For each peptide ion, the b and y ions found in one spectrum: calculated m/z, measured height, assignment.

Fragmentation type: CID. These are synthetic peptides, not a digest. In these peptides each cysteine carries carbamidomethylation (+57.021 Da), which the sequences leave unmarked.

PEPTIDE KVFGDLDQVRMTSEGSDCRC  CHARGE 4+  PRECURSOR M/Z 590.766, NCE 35
168.078=1 (y2^2)
179.048=11 (y1)
188.123=1 (b3^2)
228.171=2 (b2)
248.094=3 (y3^2)
274.147=2 (b5^2)
305.607=12 (y4^2)
330.689=1 (b6^2)
335.150=11 (y2)
349.123=13 (y5^2)
375.239=2 (b3)
377.634=25 (y6^2)
388.203=4 (b7^2)
432.261=3 (b4)
442.155=5 (y7^2)
452.232=8 (b8^2)
453.513=2 (y11^3)
464.243=9 (b12^3)
485.671=3 (y8^2)
486.536=7 (y12^3)
493.254=5 (b13^3)
495.180=40 (y3)
501.766=17 (b9^2)
529.222=3 (y13^3)
536.195=11 (y9^2)
536.268=11 (b14^3)
547.287=18 (b5)
555.275=29 (b15^3)
567.564=3 (y14^3)
579.817=18 (b10^2)
584.286=5 (b16^3)
601.715=2 (y10^2)
605.259=3 (y15^3)
610.207=36 (y4)
622.628=17 (b17^3)
643.601=1 (y16^3)
645.337=11 (b11^2)
660.372=5 (b6)
662.609=5 (y17^3)
679.766=6 (y11^2)
695.861=54 (b12^2)
697.239=27 (y5)
729.300=21 (y12^2)
739.377=62 (b13^2)
744.654=6 (y19^3)
754.261=17 (y6)
775.398=13 (b7)
793.329=5 (y13^2)
803.898=100 (b14^2)
832.409=48 (b15^2)
850.843=2 (y14^2)
875.925=15 (b16^2)
883.303=1 (y7)
903.457=6 (b8)
907.385=1 (y15^2)
933.439=4 (b17^2)
970.335=2 (y8)
993.409=1 (y17^2)
1002.525=16 (b9)
1013.454=1 (b18^2)
1066.943=1 (y18^2)
1071.383=1 (y9)
1158.627=1 (b10)

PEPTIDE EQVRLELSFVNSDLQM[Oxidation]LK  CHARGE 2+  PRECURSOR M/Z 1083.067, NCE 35
357.177=18 (b3)
407.232=26 (y3)
513.278=19 (b4)
535.291=11 (y4)
601.332=9 (b10^2)
626.362=20 (b5)
648.375=90 (y5)
649.326=78 (y11^2)
658.354=7 (b11^2)
705.869=15 (y12^2)
755.405=63 (b6)
759.383=13 (b13^2)
763.402=24 (y6)
770.390=7 (y13^2)
815.925=15 (b14^2)
850.434=40 (y7)
868.489=52 (b7)
879.955=11 (b15^2)
953.472=28 (b16^2)
954.517=100 (y16^2)
955.521=80 (b8)
964.477=52 (y8)
1018.546=49 (y17^2)
1063.545=81 (y9)
1102.589=26 (b9)
1201.658=57 (b10)
1210.614=11 (y10)
1297.646=15 (y11)
1315.700=27 (b11)
1402.733=15 (b12)
1410.730=18 (y12)
1517.759=73 (b13)
1539.772=2 (y13)
1630.844=19 (b14)
1652.856=1 (y14)
1758.902=14 (b15)
1808.958=1 (y15)
1905.938=1 (b16)
1908.026=18 (y16)

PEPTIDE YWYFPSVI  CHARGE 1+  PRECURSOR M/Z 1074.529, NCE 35
318.202=1 (y3)
350.150=7 (b2)
415.255=39 (y4)
513.213=13 (b3)
562.324=21 (y5)
660.282=17 (b4)
725.387=12 (y6)
757.334=7 (b5)
844.366=5 (b6)
911.466=1 (y7)
943.435=100 (b7)

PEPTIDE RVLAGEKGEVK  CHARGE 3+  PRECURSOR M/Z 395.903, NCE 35
128.592=1 (b2^2)
147.113=28 (y1)
185.134=1 (b3^2)
188.116=1 (y3^2)
216.626=1 (y4^2)
220.653=1 (b4^2)
246.181=71 (y2)
249.163=1 (b5^2)
256.177=9 (b2)
280.674=16 (y5^2)
313.685=2 (b6^2)
345.195=2 (y6^2)
369.261=48 (b3)
373.706=13 (y7^2)
375.224=21 (y3)
377.732=16 (b7^2)
406.243=10 (b8^2)
409.224=4 (y8^2)
432.245=61 (y4)
440.298=49 (b4)
465.766=4 (y9^2)
470.764=100 (b9^2)
497.319=45 (b5)
515.301=6 (y10^2)
520.298=46 (b10^2)
560.340=15 (y5)
626.362=90 (b6)
689.383=2 (y6)
746.404=6 (y7)
754.457=10 (b7)
811.478=1 (b8)
817.441=2 (y8)
930.525=1 (y9)
940.521=1 (b9)
1029.594=1 (y10)
1039.589=1 (b10)

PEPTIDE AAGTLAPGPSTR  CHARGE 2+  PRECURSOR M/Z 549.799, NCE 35
175.119=1 (y1)
200.103=1 (b3)
276.167=1 (y2)
301.151=3 (b4)
307.666=1 (y6^2)
343.185=2 (y7^2)
363.199=1 (y3)
399.727=1 (y8^2)
414.235=13 (b5)
450.251=1 (y9^2)
460.251=2 (y4)
478.762=5 (y10^2)
485.272=39 (b6)
514.280=1 (y11^2)
517.273=2 (y5)
582.325=1 (b7)
614.326=100 (y6)
639.346=1 (b8)
685.363=35 (y7)
736.399=1 (b9)
798.447=11 (y8)
823.431=1 (b10)
899.495=1 (y9)
924.479=1 (b11)
956.516=1 (y10)
1027.553=1 (y11)

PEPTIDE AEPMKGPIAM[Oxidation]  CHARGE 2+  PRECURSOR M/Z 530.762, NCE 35
166.053=1 (y1)
201.087=3 (b2)
237.090=2 (y2)
279.141=1 (b5^2)
298.140=1 (b3)
350.174=1 (y3)
356.178=1 (b7^2)
382.196=1 (y7^2)
429.180=1 (b4)
430.722=100 (y8^2)
447.227=1 (y4)
448.239=1 (b9^2)
495.243=1 (y9^2)
504.249=2 (y5)
557.275=1 (b5)
614.297=1 (b6)
632.344=1 (y6)
711.349=1 (b7)
763.384=1 (y7)
824.433=3 (b8)
860.437=9 (y8)
895.471=2 (b9)
989.479=1 (y9)

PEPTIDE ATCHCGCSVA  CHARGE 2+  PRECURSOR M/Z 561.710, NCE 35
173.092=1 (b2)
189.123=3 (y2)
276.155=2 (y3)
333.123=1 (b3)
395.652=1 (y7^2)
424.136=3 (b7^2)
436.186=1 (y4)
467.652=10 (b8^2)
470.182=4 (b4)
475.668=7 (y8^2)
493.208=2 (y5)
517.186=100 (b9^2)
526.191=8 (y9^2)
630.212=3 (b5)
653.238=4 (y6)
687.234=3 (b6)
790.297=2 (y7)
847.264=15 (b7)
934.296=14 (b8)
950.328=7 (y8)
1033.365=1 (b9)
1051.375=1 (y9)

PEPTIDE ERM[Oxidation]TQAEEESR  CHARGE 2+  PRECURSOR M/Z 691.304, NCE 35
262.151=26 (y2)
286.151=4 (b2)
391.194=15 (y3)
424.691=11 (y7^2)
475.215=5 (y8^2)
520.236=17 (y4)
534.234=6 (b4)
560.732=2 (b9^2)
604.248=4 (b10^2)
626.783=100 (y10^2)
733.330=3 (b6)
848.374=24 (y7)
862.372=16 (b7)
949.422=3 (y8)
991.415=7 (b8)
1096.458=6 (y9)
1120.458=8 (b9)

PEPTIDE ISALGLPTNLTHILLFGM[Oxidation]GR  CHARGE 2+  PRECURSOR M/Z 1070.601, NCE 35
379.176=2 (y3)
385.245=1 (b4)
436.197=7 (y4)
442.266=9 (b5)
555.350=7 (b6)
583.266=14 (y5)
637.358=2 (y11^2)
652.403=1 (b7)
666.388=1 (b13^2)
694.379=1 (y12^2)
696.350=14 (y6)
744.903=1 (y13^2)
753.451=1 (b8)
779.472=1 (b15^2)
793.430=62 (y14^2)
809.434=25 (y7)
849.972=8 (y15^2)
867.493=3 (b9)
878.482=22 (y16^2)
881.517=1 (b17^2)
922.518=12 (y8)
935.024=15 (y17^2)
970.543=13 (y18^2)
980.578=5 (b10)
983.545=1 (b19^2)
1059.577=12 (y9)
1081.625=1 (b11)
1160.625=20 (y10)
1218.684=9 (b12)
1273.708=7 (y11)
1331.768=17 (b13)
1387.751=5 (y12)
1444.852=16 (b14)
1488.799=3 (y13)
1557.936=16 (b15)
1585.852=100 (y14)
1698.936=1 (y15)
1705.005=12 (b16)
1755.957=6 (y16)
1762.026=1 (b17)
1869.042=1 (y17)
1909.062=1 (b18)
1940.079=1 (y18)
1966.083=1 (b19)

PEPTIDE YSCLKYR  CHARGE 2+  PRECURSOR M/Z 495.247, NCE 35
175.119=10 (y1)
251.103=13 (b2)
290.184=1 (y4^2)
326.660=1 (b5^2)
338.182=45 (y2)
370.200=74 (y5^2)
411.133=17 (b3)
413.716=100 (y6^2)
466.277=56 (y3)
524.217=7 (b4)
579.361=47 (y4)
652.312=3 (b5)
739.392=58 (y5)
815.376=9 (b6)
826.424=19 (y6)

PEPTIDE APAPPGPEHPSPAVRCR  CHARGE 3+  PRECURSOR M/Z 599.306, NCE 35
169.097=1 (b2)
175.119=1 (y1)
240.134=1 (b3)
246.129=1 (y3^2)
295.663=1 (y4^2)
331.182=1 (y5^2)
335.150=1 (y2)
337.187=1 (b4)
379.708=1 (y6^2)
423.224=1 (y7^2)
434.240=1 (b5)
471.751=1 (y8^2)
476.238=1 (b10^2)
491.251=1 (y3)
491.261=1 (b6)
519.754=100 (b11^2)
540.280=3 (y9^2)
568.280=2 (b12^2)
588.314=2 (b7)
590.319=12 (y4)
603.799=1 (b13^2)
653.328=2 (y11^2)
653.333=2 (b14^2)
661.356=1 (y5)
681.838=2 (y12^2)
717.357=1 (b8)
730.365=16 (y13^2)
731.383=5 (b15^2)
758.409=1 (y6)
778.891=18 (y14^2)
811.399=1 (b16^2)
814.410=14 (y15^2)
845.441=1 (y7)
854.416=1 (b9)
862.936=1 (y16^2)
942.494=1 (y8)
951.468=1 (b10)
1038.500=1 (b11)
1079.553=1 (y9)
1305.648=1 (y11)
1305.659=1 (b14)
1362.670=1 (y12)

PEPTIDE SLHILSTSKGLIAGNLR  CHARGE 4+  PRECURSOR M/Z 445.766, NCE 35
175.119=12 (y1)
201.123=14 (b2)
226.137=6 (b4^2)
230.137=7 (y4^2)
265.656=41 (y5^2)
282.679=9 (b5^2)
288.203=11 (y2)
322.198=4 (y6^2)
323.191=3 (b9^3)
326.195=6 (b6^2)
338.182=4 (b3)
342.198=7 (b10^3)
343.545=7 (y10^3)
376.719=5 (b7^2)
377.228=4 (y11^3)
402.246=37 (y3)
406.238=3 (y12^3)
407.251=5 (y8^2)
417.587=59 (b12^3)
420.235=14 (b8^2)
451.266=3 (b4)
459.267=65 (y4)
460.273=18 (b14^3)
471.298=2 (y9^2)
481.628=7 (y14^3)
484.282=2 (b9^2)
498.288=4 (b15^3)
512.793=11 (b10^2)
514.814=7 (y10^2)
527.314=10 (y15^3)
530.305=44 (y5)
564.350=8 (b5)
565.338=12 (y11^2)
569.335=57 (b11^2)
608.854=29 (y12^2)
625.877=100 (b12^2)
643.389=3 (y6)
651.382=4 (b6)
661.396=19 (b13^2)
665.396=2 (y13^2)
746.928=2 (b15^2)
752.430=2 (b7)
756.473=1 (y7)
790.468=2 (y15^2)
803.470=1 (b16^2)
813.494=1 (y8)
839.462=1 (b8)
967.557=1 (b9)
1024.579=3 (b10)
1137.663=2 (b11)